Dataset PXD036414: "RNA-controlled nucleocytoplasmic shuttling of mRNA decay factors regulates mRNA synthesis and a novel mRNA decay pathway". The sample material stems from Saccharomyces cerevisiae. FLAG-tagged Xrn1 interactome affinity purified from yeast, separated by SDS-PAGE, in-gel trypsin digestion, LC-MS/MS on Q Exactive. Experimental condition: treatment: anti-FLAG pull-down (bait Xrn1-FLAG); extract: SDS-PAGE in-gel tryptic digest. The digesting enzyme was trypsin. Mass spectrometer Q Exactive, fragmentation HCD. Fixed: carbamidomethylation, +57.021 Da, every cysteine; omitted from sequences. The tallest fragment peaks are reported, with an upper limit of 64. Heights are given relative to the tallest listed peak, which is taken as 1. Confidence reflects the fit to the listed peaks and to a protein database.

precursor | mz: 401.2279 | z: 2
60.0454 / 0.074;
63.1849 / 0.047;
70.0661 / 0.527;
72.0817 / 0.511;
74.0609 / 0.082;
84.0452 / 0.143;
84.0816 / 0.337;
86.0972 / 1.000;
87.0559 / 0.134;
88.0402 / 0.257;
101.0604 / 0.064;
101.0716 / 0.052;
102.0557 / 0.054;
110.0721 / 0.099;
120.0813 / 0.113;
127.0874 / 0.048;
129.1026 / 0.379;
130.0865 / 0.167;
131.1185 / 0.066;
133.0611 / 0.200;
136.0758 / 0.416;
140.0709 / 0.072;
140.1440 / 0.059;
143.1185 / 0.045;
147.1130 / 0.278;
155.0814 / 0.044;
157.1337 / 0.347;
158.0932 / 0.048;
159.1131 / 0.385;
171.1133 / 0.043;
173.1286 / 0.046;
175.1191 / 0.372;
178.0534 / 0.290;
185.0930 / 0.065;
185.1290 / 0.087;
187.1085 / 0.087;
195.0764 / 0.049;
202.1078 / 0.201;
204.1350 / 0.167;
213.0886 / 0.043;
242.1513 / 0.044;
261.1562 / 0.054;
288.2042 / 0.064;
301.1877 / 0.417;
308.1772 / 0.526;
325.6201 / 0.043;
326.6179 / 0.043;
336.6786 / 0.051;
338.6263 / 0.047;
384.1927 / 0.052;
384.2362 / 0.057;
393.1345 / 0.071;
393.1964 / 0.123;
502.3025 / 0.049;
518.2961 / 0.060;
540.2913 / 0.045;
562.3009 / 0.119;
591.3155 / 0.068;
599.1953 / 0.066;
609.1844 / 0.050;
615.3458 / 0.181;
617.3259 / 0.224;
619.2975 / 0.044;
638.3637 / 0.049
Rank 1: SVPTELR
Confidence in the match: 70%
Precursor neutral mass: 800.441 Da
What each peak is: 60.0454 [a1]; 70.0661 [Imm-P]; 72.0817 [Imm-V]; 74.0609 [Imm-T]; 84.0452 [Imm-E-H2O]; 86.0972 [Imm-L/I]; 102.0557 [Imm-E]; 158.0932 [y1-NH3]; 159.1131 [a2]; 175.1191 [y1]; 187.1085 [b2]; 288.2042 [y2]; 308.1772 [y5++]; 518.2961 [y4]; 615.3458 [y5]